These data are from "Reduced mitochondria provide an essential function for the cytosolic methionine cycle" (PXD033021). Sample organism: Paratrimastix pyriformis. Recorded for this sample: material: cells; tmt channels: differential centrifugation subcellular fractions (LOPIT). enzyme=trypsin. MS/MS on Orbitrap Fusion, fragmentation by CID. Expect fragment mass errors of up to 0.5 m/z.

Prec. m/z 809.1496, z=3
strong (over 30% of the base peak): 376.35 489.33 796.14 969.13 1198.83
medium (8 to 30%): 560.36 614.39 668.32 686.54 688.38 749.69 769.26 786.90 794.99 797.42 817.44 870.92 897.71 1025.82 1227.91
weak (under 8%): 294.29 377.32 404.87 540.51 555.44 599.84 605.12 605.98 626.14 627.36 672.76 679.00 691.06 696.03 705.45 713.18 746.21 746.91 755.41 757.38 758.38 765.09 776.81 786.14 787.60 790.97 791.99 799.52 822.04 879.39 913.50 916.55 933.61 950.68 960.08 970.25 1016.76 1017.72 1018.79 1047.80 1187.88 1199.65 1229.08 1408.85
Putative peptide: [TMT6plex]-LLVLTGAN[Deamidated]GEPLTVEQALK[TMT6plex] (high)
Molecular formula: C104[13C]8H191N23[15N]2O33; Calculated mass: 2424.4245 Da; Precursor mass error: +1.0 ppm; Explained intensity: 71%; Bonds covered: 13 of 18; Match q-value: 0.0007; Source protein: Uncharacterized protein (PAPYR_5319, A0ABQ8UHT7); Neutral mass: 2424.427 Da; Stretches of unproven order: L1-V3, G6-A7, N8-G9, P11-L12
Annotation: 376.35 y1, 377.32 y1 M+1, 489.33 y2, 555.44 b3, 560.36 y3, 599.84 b10²⁺, 614.39 y9²⁺, 668.32 b4, 679.00 y10²⁺, 688.38 y4, 755.41 b13²⁺, 765.09 y12²⁺, 769.26 b5, 796.14 b14-H2O²⁺, 799.52 y5-H2O, 817.44 y5, 870.92 y15-NH3²⁺ or y15-H2O²⁺, 897.71 b7, 916.55 y6, 933.61 b16²⁺, 969.13 b17²⁺, 1017.72 y7, 1018.79 y7 M+1, 1025.82 b18²⁺, 1198.83 b10, 1199.65 b10 M+1, 1227.91 y9, 1229.08 y9 M+1, 1408.85 b12